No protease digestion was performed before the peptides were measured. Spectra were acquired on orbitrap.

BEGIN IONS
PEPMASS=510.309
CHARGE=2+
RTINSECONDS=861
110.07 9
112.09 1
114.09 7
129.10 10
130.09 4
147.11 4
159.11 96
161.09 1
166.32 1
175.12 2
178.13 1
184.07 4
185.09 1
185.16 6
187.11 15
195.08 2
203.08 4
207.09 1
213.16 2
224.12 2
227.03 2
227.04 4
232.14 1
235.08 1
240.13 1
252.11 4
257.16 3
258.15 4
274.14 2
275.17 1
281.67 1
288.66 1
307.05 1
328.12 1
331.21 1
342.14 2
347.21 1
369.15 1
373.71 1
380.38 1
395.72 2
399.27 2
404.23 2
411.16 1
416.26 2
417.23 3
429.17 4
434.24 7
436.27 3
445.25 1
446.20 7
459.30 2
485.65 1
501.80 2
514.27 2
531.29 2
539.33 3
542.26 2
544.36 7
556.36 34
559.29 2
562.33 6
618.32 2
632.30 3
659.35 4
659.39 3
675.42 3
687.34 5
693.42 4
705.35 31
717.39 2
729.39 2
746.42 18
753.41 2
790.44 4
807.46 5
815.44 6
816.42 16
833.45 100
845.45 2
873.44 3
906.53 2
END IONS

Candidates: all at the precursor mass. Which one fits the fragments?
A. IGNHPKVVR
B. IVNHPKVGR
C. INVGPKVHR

Pick B, IVNHPKVGR. For the b and y ions, the match counts are 4 for A, 11 for B and 5 for C.

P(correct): 0.99
Labelled peaks:
556.36,y5
110.07,immonium H
185.16,a2
807.46,y7
693.42,y6
539.33,y5-17
213.16,b2
906.53,y8
459.30,y4
501.80,parent-17(2+)
175.12,y1
404.23,y7(2+)
395.72,y7-17(2+)
347.21,y6(2+)
445.25,y8-17(2+)
112.09,immonium R-17
331.21,y3
232.14,y2
Apparently also in the isolation window: SVSSDRIQK [z=2] - y1 147.11, b2 187.11, b3 274.14, y2 275.17, y4 544.36, b6 632.30, y5 659.39, y6 746.42, y7 833.45, b8 873.44